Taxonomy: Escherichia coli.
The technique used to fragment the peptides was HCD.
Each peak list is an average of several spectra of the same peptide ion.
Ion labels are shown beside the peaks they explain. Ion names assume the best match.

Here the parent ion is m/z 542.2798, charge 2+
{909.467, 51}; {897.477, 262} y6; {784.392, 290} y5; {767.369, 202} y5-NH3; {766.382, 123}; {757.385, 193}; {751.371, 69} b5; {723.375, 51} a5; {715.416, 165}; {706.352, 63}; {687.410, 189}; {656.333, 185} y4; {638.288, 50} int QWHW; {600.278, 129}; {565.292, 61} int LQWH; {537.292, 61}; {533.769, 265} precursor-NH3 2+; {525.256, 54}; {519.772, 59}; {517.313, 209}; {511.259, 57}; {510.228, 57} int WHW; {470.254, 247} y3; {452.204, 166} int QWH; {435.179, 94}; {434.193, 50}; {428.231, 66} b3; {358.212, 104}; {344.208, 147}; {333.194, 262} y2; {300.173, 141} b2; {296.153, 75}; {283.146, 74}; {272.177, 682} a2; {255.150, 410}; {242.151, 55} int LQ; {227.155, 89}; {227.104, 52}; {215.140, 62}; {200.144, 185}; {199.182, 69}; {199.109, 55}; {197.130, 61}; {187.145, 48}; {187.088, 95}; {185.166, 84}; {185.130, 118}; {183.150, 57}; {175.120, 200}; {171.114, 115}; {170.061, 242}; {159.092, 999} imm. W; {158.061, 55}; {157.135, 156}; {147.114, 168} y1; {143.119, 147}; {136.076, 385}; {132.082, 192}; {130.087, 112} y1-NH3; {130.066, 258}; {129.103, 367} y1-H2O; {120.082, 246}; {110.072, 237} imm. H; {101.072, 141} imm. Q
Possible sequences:
  WLQWHWK | very strong
Matched intensity: 49%; Bonds covered: 6 of 6; Order taken from the database: none